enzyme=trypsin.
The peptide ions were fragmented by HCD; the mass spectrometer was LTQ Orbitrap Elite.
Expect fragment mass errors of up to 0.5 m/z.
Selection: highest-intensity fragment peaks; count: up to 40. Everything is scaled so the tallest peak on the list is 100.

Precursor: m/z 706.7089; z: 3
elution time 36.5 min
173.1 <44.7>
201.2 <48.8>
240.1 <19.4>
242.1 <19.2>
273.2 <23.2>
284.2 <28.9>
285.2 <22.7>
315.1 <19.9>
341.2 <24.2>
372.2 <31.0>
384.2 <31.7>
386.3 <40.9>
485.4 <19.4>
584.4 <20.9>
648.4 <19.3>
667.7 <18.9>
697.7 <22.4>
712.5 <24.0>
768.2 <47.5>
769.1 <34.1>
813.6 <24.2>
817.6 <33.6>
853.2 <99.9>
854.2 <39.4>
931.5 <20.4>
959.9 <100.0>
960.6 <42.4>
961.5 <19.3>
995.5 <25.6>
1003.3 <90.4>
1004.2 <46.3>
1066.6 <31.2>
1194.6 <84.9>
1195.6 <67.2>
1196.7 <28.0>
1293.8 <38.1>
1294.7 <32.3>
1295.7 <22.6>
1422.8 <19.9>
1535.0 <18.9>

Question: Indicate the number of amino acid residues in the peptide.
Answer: Residues: 21.

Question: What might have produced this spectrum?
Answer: LSGGVAVIQVGAATETEMKEK
Match confidence: 0.99

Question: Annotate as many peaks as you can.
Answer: 173.1 a2+ | 201.2 b2+ | 240.1 b3-H2O+ | 315.1 b4+ | 386.3 y3-H2O+ or a5+ | 485.4 b6+ | 584.4 b7+ | 768.2 y14++ | 817.6 y15++ | 853.2 y16++ | 959.9 y19++ | 995.5 y8+ | 1003.3 y20++ | 1066.6 y9+ | 1194.6 y11+ | 1195.6 y11+ iso1 | 1293.8 y12+ | 1294.7 y12+ iso1 | 1535.0 y14+

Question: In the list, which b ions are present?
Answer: b2, b4, b6 and b7.

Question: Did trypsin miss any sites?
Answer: Count: 1. Location: after K19.